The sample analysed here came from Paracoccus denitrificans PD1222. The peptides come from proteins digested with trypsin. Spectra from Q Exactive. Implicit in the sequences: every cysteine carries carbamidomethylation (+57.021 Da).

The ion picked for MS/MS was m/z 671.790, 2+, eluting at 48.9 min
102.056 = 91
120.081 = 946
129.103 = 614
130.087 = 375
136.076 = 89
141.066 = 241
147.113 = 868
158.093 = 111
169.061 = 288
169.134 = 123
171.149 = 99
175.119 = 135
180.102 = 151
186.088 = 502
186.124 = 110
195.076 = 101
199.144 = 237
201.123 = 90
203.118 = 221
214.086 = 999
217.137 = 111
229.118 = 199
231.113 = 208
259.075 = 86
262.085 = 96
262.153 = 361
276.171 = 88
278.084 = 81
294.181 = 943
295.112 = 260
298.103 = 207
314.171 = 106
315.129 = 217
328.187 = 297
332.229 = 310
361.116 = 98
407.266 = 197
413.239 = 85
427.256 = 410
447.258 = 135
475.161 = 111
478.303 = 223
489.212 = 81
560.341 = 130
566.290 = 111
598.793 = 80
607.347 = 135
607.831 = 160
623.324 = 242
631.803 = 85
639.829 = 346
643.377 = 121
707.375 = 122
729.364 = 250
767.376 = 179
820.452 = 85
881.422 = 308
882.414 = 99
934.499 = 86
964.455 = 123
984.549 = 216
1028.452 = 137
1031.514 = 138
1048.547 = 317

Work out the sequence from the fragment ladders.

The precursor appears at m/z 671.790 with charge 2+; its neutral mass is 1341.565 Da.

y-ion ladder, read starting at the C-terminus, from H2O plus a proton (19.018):
y1 147.113: +128.095 = K
y2 294.181: +147.068 = F
y3 407.266: +113.085 = L/I
y4 478.303: +71.037 = A
y5 607.347: +129.044 = E
y6 767.376: +160.029 = C(+57.02)
y7 881.422: +114.046 = N
y8 1028.452: +147.030 = M(+15.99)
Mass difference, last y ion to MH+: 314.12 = possibly Q + W

The b-ion series, read from the N-terminus, with a start of 1.007 (one proton):
b2 186.088: +185.081 = possibly A + N, or G + Q
b3 315.129: +129.041 = E

The steps fix [gap 185.081]EM[+15.9949]NCEALFK, where a mass stands for residues that they leave open. L is written for L/I.

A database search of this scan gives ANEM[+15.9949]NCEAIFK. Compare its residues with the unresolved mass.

AN accounts for the 185.081 gap (calc. 185.080).
Calculated mass 1341.569 Da; observed 1341.565 Da.

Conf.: 0.99
What each peak is: y1 +K 147.113 | y2 +F 294.181 | y3 +I 407.266 | y4 +A 478.303 | y5 +E 607.347 | y6 +C 767.376 | y7 +N 881.422 | y8 +M[+15.9949] 1028.452 | b2 +AN 186.088 | b3 +E 315.129 | y1-H2O 129.103 | y1-NH3 130.087 | y2-H2O 276.171 | y8-CH4SO 964.455 | b2-NH3 169.061 | b3-NH3 298.103 | a2 158.093 | internal EAI 314.171 | internal CEA 361.116 | internal NCEA 475.161 | imm E 102.056 | imm F 120.081
Likely interfering peptide: FM[+15.9949]NNLM[+15.9949]IDGKK/2 at m/z 671.83, with b2 295.112 | y3 332.229 | y4 447.258 | y5 560.341 | y6 707.375 | y8 934.499 | y9 1048.547